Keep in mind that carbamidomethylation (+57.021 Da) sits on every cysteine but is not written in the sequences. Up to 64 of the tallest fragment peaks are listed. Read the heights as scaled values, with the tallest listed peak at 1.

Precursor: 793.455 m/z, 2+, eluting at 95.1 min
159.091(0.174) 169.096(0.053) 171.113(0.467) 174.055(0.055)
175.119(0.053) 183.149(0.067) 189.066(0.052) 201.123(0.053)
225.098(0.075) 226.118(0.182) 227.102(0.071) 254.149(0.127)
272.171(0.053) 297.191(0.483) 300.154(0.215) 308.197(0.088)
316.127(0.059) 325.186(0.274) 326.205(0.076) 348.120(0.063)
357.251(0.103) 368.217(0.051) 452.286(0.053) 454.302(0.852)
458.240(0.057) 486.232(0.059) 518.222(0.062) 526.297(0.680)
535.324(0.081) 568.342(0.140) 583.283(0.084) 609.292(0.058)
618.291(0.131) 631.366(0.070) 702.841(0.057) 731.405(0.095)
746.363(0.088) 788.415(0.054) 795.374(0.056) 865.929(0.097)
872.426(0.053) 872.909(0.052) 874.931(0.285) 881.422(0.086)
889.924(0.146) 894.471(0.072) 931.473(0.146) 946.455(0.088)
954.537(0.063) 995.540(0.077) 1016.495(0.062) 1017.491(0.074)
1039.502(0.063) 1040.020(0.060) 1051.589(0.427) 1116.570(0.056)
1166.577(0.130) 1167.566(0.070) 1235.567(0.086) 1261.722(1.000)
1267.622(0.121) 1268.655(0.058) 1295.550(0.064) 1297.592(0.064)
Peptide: APGVPLPPEIQLAQR (90%)
Molecular formula: C72H120N20O20
Cleavages seen: 6 of 14
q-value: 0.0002
Order not shown by the fragments: A1-P2, P5-L6, P8-Q14
Identified fragments: b2 169.096, y1 175.119, b3 226.118, PGV internal 254.149, a4 297.191, PLP internal 308.197, b4 325.186, y9(2+) 526.297, b6 535.324, y11(2+) 631.366, y8 954.537, y9 1051.589, y11 1261.722

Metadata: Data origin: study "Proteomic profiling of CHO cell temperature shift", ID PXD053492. The biological source of the sample is Cricetulus griseus. Sample details: strain: CHO-K1 (monoclonal antibody producing); material: cells; medium: SFM-II; treatment: 37 °C (no shift). Digestion enzyme: trypsin. The mass spectrometer used was Orbitrap Eclipse, with HCD as the fragmentation method.